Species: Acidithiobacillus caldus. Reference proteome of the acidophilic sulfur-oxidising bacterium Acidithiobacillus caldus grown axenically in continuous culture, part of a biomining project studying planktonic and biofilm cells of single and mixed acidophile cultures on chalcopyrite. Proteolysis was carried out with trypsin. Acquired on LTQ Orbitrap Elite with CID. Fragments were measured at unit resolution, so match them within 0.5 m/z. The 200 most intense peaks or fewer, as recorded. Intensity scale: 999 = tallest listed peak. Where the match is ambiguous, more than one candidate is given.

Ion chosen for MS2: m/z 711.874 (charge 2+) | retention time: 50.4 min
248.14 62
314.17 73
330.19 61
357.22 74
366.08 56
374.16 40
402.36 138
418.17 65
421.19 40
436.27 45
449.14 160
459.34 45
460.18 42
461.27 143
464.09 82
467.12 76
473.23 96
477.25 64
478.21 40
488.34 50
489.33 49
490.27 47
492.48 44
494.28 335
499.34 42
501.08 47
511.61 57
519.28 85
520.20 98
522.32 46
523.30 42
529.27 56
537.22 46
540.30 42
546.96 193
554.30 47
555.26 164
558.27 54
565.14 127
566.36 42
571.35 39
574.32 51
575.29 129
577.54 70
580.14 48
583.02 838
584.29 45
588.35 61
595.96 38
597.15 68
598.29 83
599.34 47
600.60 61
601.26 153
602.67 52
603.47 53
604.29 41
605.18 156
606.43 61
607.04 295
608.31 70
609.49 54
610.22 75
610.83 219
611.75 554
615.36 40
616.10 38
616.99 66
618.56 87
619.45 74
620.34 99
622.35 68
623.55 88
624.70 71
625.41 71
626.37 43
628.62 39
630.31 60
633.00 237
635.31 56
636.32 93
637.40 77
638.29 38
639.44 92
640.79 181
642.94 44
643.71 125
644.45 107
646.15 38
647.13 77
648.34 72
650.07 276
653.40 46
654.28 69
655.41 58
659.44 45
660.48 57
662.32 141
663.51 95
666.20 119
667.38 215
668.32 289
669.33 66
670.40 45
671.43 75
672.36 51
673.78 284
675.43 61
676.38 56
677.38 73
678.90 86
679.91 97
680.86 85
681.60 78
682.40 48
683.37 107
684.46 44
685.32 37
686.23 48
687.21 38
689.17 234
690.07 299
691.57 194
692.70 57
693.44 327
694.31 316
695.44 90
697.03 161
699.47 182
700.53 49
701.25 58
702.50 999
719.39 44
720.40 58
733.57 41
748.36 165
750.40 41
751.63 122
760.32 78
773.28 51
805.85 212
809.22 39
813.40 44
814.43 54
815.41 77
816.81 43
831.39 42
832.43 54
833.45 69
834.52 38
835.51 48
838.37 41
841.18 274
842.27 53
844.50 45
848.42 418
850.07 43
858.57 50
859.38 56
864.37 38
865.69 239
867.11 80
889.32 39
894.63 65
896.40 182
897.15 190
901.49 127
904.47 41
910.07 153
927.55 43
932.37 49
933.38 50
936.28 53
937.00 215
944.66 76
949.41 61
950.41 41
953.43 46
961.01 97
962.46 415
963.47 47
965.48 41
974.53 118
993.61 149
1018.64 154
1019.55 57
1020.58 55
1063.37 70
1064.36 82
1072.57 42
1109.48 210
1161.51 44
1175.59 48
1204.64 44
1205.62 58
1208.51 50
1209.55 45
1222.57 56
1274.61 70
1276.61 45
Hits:
1. SLIM(+15.99)NPMTTGLTK [99%]
Mods: oxidation on M4 | Chemical formula: C60H107N15O20S2 | Calculated monoisotopic mass: 1421.7258 Da | Share of listed intensity explained: 20% | Bond coverage: 10 of 12 | Observed mass: 1421.733 Da | Stretches of unproven order: P6-M7, G10-L11
Interpreted peaks: y2 at 248.14, b3 at 314.17, y4 at 418.17, b4 at 461.27, y5 at 519.28, y10(2+) at 555.26, b5-17 at 558.27, b5 at 575.29, y11(2+) at 611.75, y6 at 620.34, b6-18 at 654.28, y12(2+) at 668.32, precursor-18(2+) at 702.50, y8 at 848.42, b8 at 904.47, y9 at 962.46, y9+i at 963.47, y10 at 1109.48, b11 at 1175.59, y11 at 1222.57, b12 at 1276.61